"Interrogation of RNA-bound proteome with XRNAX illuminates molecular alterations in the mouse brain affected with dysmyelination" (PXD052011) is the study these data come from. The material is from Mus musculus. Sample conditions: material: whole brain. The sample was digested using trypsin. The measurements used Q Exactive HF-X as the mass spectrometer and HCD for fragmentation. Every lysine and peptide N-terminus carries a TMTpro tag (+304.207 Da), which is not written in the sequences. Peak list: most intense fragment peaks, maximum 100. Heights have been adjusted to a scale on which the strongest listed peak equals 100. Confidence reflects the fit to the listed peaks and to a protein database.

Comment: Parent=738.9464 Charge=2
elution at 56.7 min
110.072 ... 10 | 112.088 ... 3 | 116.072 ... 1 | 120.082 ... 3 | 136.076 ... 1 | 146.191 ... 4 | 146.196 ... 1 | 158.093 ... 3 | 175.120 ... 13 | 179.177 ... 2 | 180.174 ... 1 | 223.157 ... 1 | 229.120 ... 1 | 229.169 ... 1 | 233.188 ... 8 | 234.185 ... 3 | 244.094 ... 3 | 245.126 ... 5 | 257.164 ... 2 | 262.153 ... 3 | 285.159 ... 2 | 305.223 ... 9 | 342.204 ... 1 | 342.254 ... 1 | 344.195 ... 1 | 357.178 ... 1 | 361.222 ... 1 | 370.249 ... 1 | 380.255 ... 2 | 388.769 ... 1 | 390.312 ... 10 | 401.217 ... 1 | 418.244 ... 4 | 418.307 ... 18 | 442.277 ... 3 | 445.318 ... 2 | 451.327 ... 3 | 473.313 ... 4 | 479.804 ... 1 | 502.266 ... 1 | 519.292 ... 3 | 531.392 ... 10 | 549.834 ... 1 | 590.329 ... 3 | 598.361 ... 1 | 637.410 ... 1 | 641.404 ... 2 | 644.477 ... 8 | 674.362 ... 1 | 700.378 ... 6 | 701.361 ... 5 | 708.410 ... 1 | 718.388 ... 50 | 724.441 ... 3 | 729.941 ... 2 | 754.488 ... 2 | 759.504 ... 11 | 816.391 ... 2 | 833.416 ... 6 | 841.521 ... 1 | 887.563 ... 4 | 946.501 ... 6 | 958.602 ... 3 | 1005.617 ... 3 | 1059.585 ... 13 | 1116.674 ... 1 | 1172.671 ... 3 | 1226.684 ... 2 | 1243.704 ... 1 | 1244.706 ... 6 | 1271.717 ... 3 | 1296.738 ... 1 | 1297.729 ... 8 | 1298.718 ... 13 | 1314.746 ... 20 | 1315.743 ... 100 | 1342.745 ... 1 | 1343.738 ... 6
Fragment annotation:
- y7, 718.39
- y10, 1059.59
- y1, 175.12
- b4, 759.50
- b3, 644.48
- y7-H2O, 700.38
- y8, 833.42
- y9, 946.50
- y7-NH3, 701.36
- y2-NH3, 245.13
- y4, 418.24
- b5, 887.56
- y6, 590.33
- y5, 519.29
- immonium R-NH3, 112.09
- y1-NH3, 158.09
- b6, 958.60
- y2, 262.15
- prec-H2O++, 729.94
- y8-NH3, 816.39
- b8, 1116.67
- y5-NH3, 502.27
- y4-NH3, 401.22
- LDQ internal, 357.18
- y3, 361.22
- LLD internal, 342.20
- y3-NH3, 344.20
ID: ILLDQATGVSR
P(correct): 0.99
Modifications: only the fixed ones; Molecular formula: C58[13C]7H114N16[15N]2O20; Theoretical neutral mass: 1475.8632 Da; Mass error: +10.2 ppm; Bonds covered: 10 of 10; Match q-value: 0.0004; Taxon: Mus musculus; Precursor neutral mass: 1475.878 Da; Residues whose order the peaks leave open: none